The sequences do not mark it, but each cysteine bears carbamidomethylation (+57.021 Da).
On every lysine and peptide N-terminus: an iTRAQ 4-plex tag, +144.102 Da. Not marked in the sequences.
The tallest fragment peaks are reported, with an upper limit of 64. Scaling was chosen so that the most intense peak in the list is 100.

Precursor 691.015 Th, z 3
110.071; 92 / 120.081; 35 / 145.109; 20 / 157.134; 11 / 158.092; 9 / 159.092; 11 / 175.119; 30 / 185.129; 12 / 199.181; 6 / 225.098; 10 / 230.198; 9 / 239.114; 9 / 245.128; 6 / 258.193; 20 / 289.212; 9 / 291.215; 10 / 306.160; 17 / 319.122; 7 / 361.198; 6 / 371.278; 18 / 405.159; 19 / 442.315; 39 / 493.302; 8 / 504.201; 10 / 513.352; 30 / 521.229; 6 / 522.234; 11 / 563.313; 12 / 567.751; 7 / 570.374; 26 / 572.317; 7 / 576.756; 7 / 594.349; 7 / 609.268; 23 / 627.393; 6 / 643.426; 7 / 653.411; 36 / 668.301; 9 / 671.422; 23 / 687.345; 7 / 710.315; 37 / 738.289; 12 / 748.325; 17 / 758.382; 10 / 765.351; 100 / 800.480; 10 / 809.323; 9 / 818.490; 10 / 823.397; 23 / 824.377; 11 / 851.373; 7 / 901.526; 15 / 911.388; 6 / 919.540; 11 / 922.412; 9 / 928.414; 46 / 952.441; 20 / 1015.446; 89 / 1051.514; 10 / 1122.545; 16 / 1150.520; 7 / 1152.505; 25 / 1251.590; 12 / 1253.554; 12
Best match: LLAAGTFTHSYPFCWR 0.99
PTMs: only the fixed ones | Molecular formula: C95[13C]3H139N24[15N]O23S | Backbone bonds with an ion: 15 of 15 | Protein match: Isoleucine--tRNA ligase, cytoplasmic (Iars1, Q8BU30) | Residues: 387-402 | Stretches of unproven order: none
Identified fragments: 765.351 -> y5; 110.071 -> imm(H); 1015.446 -> y7; 928.414 -> y6; 442.315 -> b3; 653.411 -> b6-H2O; 120.081 -> imm(F); 175.119 -> y1; 513.352 -> b4; 570.374 -> b5; 1152.505 -> y8; 671.422 -> b6; 258.193 -> b1; 145.109 -> intact tag; 405.159 -> int(PFC); 371.278 -> b2; 748.325 -> y5-NH3; 901.526 -> b8-H2O; 563.313 -> b10-H2O^2+; 185.129 -> int(LA); 1253.554 -> y9; 159.092 -> imm(W); 157.134 -> int(LA-CO); 919.540 -> b8; 225.098 -> int(HS); 800.480 -> b7-H2O; 504.201 -> y3-NH3; 818.490 -> b7; 239.114 -> int(TH); 230.198 -> a1; 158.092 -> y1-NH3; 668.301 -> y4; 572.317 -> b10^2+; 567.751 -> y8-H2O^2+; 576.756 -> y8^2+; 643.426 -> a6; 245.128 -> int(PF); 361.198 -> y2; 911.388 -> y6-NH3; 521.229 -> y3

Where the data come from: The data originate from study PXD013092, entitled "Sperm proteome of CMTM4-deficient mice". Material from Mus musculus was analysed. Sample conditions: material: sperm; itraq mix: Cmtm4 knockout and wild type. Protein digestion was performed with trypsin. Instrument used: Q Exactive.